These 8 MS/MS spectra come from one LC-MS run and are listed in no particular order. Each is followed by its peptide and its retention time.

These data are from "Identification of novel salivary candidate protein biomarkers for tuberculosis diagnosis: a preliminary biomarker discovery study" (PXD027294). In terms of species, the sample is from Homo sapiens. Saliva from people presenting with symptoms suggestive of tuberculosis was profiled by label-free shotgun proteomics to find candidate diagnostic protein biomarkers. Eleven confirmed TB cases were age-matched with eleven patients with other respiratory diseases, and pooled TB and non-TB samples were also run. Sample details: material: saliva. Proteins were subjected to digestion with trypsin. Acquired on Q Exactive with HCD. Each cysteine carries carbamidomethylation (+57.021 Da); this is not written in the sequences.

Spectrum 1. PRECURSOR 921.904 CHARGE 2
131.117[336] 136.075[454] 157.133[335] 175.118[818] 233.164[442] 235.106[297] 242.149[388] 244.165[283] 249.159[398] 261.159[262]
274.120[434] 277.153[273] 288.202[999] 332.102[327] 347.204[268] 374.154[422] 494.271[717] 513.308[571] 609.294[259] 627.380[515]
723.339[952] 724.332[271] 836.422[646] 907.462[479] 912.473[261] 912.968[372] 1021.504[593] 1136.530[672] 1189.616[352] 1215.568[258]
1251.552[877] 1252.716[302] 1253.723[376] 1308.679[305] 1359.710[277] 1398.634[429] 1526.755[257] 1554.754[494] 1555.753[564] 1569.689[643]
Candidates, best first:
  LCGNFDDNAINDFATR, 99%
Peak labels:
131.117[336](unknown) 136.075[454](unknown) 157.133[335](unknown) 175.118[818](y_1) 233.164[442](unknown) 235.106[297](unknown) 242.149[388](unknown) 244.165[283](unknown) 249.159[398](unknown) 261.159[262](unknown)
274.120[434](b_2) 277.153[273](unknown) 288.202[999](unknown) 332.102[327](int. CGN) 347.204[268](y_3) 374.154[422](unknown) 494.271[717](y_4) 513.308[571](unknown) 609.294[259](y_5) 627.380[515](unknown)
723.339[952](y_6) 724.332[271](unknown) 836.422[646](y_7) 907.462[479](y_8) 912.473[261](unknown) 912.968[372](unknown) 1021.504[593](y_9) 1136.530[672](y_10) 1189.616[352](unknown) 1215.568[258](unknown)
1251.552[877](y_11) 1252.716[302](unknown) 1253.723[376](unknown) 1308.679[305](unknown) 1359.710[277](unknown) 1398.634[429](y_12) 1526.755[257](unknown) 1554.754[494](unknown) 1555.753[564](unknown) 1569.689[643](y_14)
Elution time: 57.6 minutes

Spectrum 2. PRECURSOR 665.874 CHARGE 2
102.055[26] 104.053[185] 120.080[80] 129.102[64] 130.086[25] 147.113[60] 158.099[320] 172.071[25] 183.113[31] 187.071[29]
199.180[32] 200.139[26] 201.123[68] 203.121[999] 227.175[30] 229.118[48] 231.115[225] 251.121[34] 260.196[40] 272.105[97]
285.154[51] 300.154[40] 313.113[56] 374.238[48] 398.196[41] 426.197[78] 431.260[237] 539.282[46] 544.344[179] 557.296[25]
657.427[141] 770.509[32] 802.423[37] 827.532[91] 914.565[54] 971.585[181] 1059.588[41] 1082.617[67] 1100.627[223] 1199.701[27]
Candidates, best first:
  MVEGSGLLLGNLK, 99%
Peak labels:
102.055[26](Imm-E) 104.053[185](Imm-M) 120.080[80](unknown) 129.102[64](y_1-H2O) 130.086[25](y_1-NH3) 147.113[60](y_1) 158.099[320](unknown) 172.071[25](int. GN) 183.113[31](unknown) 187.071[29](int. EG)
199.180[32](int. LL-CO) 200.139[26](unknown) 201.123[68](int. VE-CO) 203.121[999](a_2) 227.175[30](int. LL) 229.118[48](int. VE) 231.115[225](b_2) 251.121[34](unknown) 260.196[40](y_2) 272.105[97](unknown)
285.154[51](int. LGN) 300.154[40](unknown) 313.113[56](unknown) 374.238[48](y_3) 398.196[41](unknown) 426.197[78](unknown) 431.260[237](y_4) 539.282[46](unknown) 544.344[179](y_5) 557.296[25](unknown)
657.427[141](y_6) 770.509[32](y_7) 802.423[37](unknown) 827.532[91](y_8) 914.565[54](y_9) 971.585[181](y_10) 1059.588[41](unknown) 1082.617[67](y_11-H2O) 1100.627[223](y_11) 1199.701[27](y_12)
Elution time: 61.5 minutes

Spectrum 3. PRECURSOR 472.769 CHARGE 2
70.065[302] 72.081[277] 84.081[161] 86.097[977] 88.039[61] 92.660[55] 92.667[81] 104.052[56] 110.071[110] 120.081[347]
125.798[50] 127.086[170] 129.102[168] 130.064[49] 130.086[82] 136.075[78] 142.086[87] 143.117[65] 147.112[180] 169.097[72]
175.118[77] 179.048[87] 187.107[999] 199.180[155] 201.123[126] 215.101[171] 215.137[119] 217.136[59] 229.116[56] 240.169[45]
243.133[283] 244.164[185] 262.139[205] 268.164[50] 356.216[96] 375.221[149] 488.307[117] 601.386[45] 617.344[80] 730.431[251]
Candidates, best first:
  DVLELLDK, 99%
Peak labels:
70.065[302](unknown) 72.081[277](Imm-V) 84.081[161](Imm-K-NH3) 86.097[977](Imm-L/I) 88.039[61](a_1) 92.660[55](unknown) 92.667[81](unknown) 104.052[56](unknown) 110.071[110](unknown) 120.081[347](unknown)
125.798[50](unknown) 127.086[170](unknown) 129.102[168](y_1-H2O) 130.064[49](unknown) 130.086[82](y_1-NH3) 136.075[78](unknown) 142.086[87](unknown) 143.117[65](unknown) 147.112[180](y_1) 169.097[72](unknown)
175.118[77](unknown) 179.048[87](unknown) 187.107[999](a_2) 199.180[155](unknown) 201.123[126](int. LD-CO) 215.101[171](b_2) 215.137[119](int. LE-CO) 217.136[59](unknown) 229.116[56](int. LD) 240.169[45](unknown)
243.133[283](int. LE) 244.164[185](unknown) 262.139[205](y_2) 268.164[50](unknown) 356.216[96](int. LEL) 375.221[149](y_3) 488.307[117](y_4) 601.386[45](unknown) 617.344[80](y_5) 730.431[251](y_6)
Elution time: 63.5 minutes

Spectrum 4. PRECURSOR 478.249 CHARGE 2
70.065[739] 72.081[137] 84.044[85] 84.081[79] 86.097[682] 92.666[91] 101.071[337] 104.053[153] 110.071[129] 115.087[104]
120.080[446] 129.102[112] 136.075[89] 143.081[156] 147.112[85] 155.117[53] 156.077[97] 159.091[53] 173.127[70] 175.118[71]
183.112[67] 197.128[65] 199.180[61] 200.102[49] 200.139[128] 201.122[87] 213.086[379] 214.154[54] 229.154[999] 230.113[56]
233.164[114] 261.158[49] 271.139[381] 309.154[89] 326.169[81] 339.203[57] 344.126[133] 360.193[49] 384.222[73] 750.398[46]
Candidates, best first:
  AAQLPDMPL, 98%
Peak labels:
70.065[739](Imm-P) 72.081[137](unknown) 84.044[85](Imm-Q-NH3) 84.081[79](unknown) 86.097[682](Imm-L/I) 92.666[91](unknown) 101.071[337](Imm-Q) 104.053[153](Imm-M) 110.071[129](unknown) 115.087[104](a_2)
120.080[446](unknown) 129.102[112](unknown) 136.075[89](unknown) 143.081[156](b_2) 147.112[85](unknown) 155.117[53](unknown) 156.077[97](unknown) 159.091[53](unknown) 173.127[70](unknown) 175.118[71](unknown)
183.112[67](unknown) 197.128[65](unknown) 199.180[61](unknown) 200.102[49](int. AQ) 200.139[128](unknown) 201.122[87](unknown) 213.086[379](int. PD) 214.154[54](unknown) 229.154[999](y_2) 230.113[56](unknown)
233.164[114](unknown) 261.158[49](unknown) 271.139[381](b_3) 309.154[89](unknown) 326.169[81](int. LPD) 339.203[57](int. QLP) 344.126[133](int. PDM) 360.193[49](y_3) 384.222[73](b_4) 750.398[46](unknown)
Elution time: 64.4 minutes

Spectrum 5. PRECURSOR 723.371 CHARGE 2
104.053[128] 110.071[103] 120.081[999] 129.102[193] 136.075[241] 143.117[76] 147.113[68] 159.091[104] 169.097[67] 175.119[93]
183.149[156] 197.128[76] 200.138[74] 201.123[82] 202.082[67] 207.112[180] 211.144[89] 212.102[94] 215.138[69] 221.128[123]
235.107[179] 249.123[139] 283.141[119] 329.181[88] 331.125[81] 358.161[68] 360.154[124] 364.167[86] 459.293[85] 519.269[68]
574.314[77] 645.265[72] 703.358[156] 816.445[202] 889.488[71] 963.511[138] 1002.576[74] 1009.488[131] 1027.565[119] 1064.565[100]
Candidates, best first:
  FSFTFLEDLQAK, 99%
Peak labels:
104.053[128](unknown) 110.071[103](unknown) 120.081[999](Imm-F) 129.102[193](y_1-H2O) 136.075[241](unknown) 143.117[76](unknown) 147.113[68](y_1) 159.091[104](unknown) 169.097[67](unknown) 175.119[93](unknown)
183.149[156](unknown) 197.128[76](unknown) 200.138[74](y_2-H2O) 201.123[82](y_2-NH3) 202.082[67](unknown) 207.112[180](a_2) 211.144[89](unknown) 212.102[94](unknown) 215.138[69](unknown) 221.128[123](int. FT-CO)
235.107[179](b_2) 249.123[139](int. FT) 283.141[119](unknown) 329.181[88](y_3-NH3) 331.125[81](unknown) 358.161[68](int. LED) 360.154[124](unknown) 364.167[86](b_3-H2O) 459.293[85](y_4) 519.269[68](unknown)
574.314[77](y_5) 645.265[72](unknown) 703.358[156](y_6) 816.445[202](y_7) 889.488[71](unknown) 963.511[138](y_8) 1002.576[74](unknown) 1009.488[131](unknown) 1027.565[119](unknown) 1064.565[100](y_9)
Elution time: 77.1 minutes

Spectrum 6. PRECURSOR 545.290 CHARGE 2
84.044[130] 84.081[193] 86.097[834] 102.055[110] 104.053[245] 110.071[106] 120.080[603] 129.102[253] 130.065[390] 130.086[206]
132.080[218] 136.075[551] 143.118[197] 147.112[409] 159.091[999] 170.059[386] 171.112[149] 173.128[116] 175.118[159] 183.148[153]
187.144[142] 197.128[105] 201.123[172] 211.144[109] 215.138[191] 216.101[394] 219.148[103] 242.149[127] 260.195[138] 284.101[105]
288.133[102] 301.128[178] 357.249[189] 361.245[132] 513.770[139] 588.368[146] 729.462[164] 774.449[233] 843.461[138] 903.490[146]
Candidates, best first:
  WEWNLTIK, 99%
Peak labels:
84.044[130](Imm-E-H2O) 84.081[193](Imm-K-NH3) 86.097[834](Imm-L/I) 102.055[110](Imm-E) 104.053[245](unknown) 110.071[106](unknown) 120.080[603](unknown) 129.102[253](y_1-H2O) 130.065[390](unknown) 130.086[206](y_1-NH3)
132.080[218](unknown) 136.075[551](unknown) 143.118[197](unknown) 147.112[409](y_1) 159.091[999](Imm-W) 170.059[386](unknown) 171.112[149](unknown) 173.128[116](unknown) 175.118[159](unknown) 183.148[153](unknown)
187.144[142](unknown) 197.128[105](unknown) 201.123[172](unknown) 211.144[109](unknown) 215.138[191](unknown) 216.101[394](unknown) 219.148[103](unknown) 242.149[127](unknown) 260.195[138](y_2) 284.101[105](unknown)
288.133[102](a_2) 301.128[178](unknown) 357.249[189](unknown) 361.245[132](y_3) 513.770[139](unknown) 588.368[146](y_5) 729.462[164](unknown) 774.449[233](y_6) 843.461[138](unknown) 903.490[146](y_7)
Elution time: 65.9 minutes

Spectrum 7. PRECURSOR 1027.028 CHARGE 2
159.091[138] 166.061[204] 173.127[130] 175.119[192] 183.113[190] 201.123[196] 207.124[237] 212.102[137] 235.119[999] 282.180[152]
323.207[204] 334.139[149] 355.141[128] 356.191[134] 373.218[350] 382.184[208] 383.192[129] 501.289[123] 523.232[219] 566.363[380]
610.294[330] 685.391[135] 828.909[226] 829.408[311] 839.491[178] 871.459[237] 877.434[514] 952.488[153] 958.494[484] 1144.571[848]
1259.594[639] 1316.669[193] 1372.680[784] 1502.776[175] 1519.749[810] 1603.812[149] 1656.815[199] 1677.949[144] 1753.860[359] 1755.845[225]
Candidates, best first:
  VTVPHFLDWSGEALQPTR, 99%
Peak labels:
159.091[138](Imm-W) 166.061[204](unknown) 173.127[130](a_2) 175.119[192](y_1) 183.113[190](b_2-H2O) 201.123[196](b_2) 207.124[237](int. PH-CO) 212.102[137](unknown) 235.119[999](int. PH) 282.180[152](b_3-H2O)
323.207[204](unknown) 334.139[149](unknown) 355.141[128](unknown) 356.191[134](y_3-NH3) 373.218[350](y_3) 382.184[208](int. PHF) 383.192[129](unknown) 501.289[123](unknown) 523.232[219](unknown) 566.363[380](unknown)
610.294[330](int. PHFLD) 685.391[135](y_6) 828.909[226](y_14 2+) 829.408[311](y_14 2+ M+1) 839.491[178](unknown) 871.459[237](y_8) 877.434[514](y_15 2+) 952.488[153](unknown) 958.494[484](y_9) 1144.571[848](y_10)
1259.594[639](y_11) 1316.669[193](unknown) 1372.680[784](y_12) 1502.776[175](unknown) 1519.749[810](y_13) 1603.812[149](unknown) 1656.815[199](y_14) 1677.949[144](unknown) 1753.860[359](y_15) 1755.845[225](unknown)
Elution time: 70.2 minutes

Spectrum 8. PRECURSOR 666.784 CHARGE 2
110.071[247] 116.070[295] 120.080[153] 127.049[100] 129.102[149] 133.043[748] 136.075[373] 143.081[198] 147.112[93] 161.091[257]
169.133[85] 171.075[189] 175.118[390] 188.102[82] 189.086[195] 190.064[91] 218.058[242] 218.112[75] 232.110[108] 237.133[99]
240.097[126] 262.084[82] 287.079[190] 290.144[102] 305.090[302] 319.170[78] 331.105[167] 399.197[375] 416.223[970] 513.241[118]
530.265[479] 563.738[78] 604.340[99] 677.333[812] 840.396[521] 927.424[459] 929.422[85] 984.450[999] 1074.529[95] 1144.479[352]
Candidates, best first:
  STCGSYFNPGSR, 99%
Peak labels:
110.071[247](unknown) 116.070[295](unknown) 120.080[153](Imm-F) 127.049[100](unknown) 129.102[149](unknown) 133.043[748](Imm-C(cam)) 136.075[373](Imm-Y) 143.081[198](unknown) 147.112[93](unknown) 161.091[257](a_2)
169.133[85](unknown) 171.075[189](b_2-H2O) 175.118[390](y_1) 188.102[82](unknown) 189.086[195](b_2) 190.064[91](int. CG-CO) 218.058[242](int. CG) 218.112[75](unknown) 232.110[108](unknown) 237.133[99](unknown)
240.097[126](unknown) 262.084[82](int. TC) 287.079[190](int. CGS-H2O) 290.144[102](unknown) 305.090[302](int. CGS) 319.170[78](y_3) 331.105[167](b_3-H2O) 399.197[375](y_4-NH3) 416.223[970](y_4) 513.241[118](y_5-NH3)
530.265[479](y_5) 563.738[78](y_10-H2O 2+) 604.340[99](unknown) 677.333[812](y_6) 840.396[521](y_7) 927.424[459](y_8) 929.422[85](unknown) 984.450[999](y_9) 1074.529[95](unknown) 1144.479[352](y_10)
Elution time: 27.9 minutes